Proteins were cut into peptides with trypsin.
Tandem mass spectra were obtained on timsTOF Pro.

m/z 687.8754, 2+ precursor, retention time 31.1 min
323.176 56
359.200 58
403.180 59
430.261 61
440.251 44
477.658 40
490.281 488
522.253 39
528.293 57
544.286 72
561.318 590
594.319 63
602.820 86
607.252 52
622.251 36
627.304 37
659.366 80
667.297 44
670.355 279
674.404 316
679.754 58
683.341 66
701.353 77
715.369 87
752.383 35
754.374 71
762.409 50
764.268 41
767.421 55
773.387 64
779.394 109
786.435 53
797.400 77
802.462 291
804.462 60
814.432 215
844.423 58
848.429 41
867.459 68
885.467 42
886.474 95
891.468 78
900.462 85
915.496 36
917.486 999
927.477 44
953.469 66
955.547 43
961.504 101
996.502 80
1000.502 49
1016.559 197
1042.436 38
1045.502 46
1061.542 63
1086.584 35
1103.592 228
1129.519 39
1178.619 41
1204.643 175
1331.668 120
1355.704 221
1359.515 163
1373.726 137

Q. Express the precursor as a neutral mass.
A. Neutral mass = 2 × (m/z − 1.00728) = 1373.736 Da.

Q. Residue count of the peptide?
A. It has 13 residues.

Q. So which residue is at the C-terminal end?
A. It is arginine (R).

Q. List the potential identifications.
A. GITSVDQLAPAFR (near certain, 99%)

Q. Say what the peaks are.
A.
ion	m/z
y4	490.281
y5	561.318
y6	674.404
y7	802.462
y8	917.486
y9	1016.559
y10	1103.592
y11	1204.643
y11++	602.820
y12++	659.366
b4	359.200
b7	701.353
b8	814.432
b9	885.467
y5-NH3	544.286
y8-NH3	900.462
b5-H2O	440.251
b7-H2O	683.341
b8-NH3	797.400
b9-H2O	867.459

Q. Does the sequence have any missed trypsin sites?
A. No.